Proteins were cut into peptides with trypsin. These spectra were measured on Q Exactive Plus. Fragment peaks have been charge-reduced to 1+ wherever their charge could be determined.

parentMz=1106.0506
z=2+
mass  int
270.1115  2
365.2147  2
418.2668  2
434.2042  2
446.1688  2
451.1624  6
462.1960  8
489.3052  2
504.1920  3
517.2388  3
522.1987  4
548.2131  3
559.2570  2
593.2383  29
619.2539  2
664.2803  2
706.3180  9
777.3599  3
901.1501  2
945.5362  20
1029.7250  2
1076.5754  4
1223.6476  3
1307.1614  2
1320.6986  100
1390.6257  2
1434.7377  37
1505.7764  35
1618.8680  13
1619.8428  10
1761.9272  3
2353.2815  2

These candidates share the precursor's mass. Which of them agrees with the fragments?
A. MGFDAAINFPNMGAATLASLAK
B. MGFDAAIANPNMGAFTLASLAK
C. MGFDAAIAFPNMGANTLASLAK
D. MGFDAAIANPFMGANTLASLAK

D fits best. Count of matched b and y ions: 8 for A, 12 for B, 12 for C and 14 for D.

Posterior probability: 99%
Assigned peaks:
1320.6986: y13
1434.7377: y14
1505.7764: y15
593.2383: b6
945.5362: y10
1618.8680: y16
706.3180: b7
451.1624: b4
522.1987: b5
1076.5754: y11
504.1920: b5-H2O
1223.6476: y12
777.3599: b8
489.3052: y5
418.2668: y4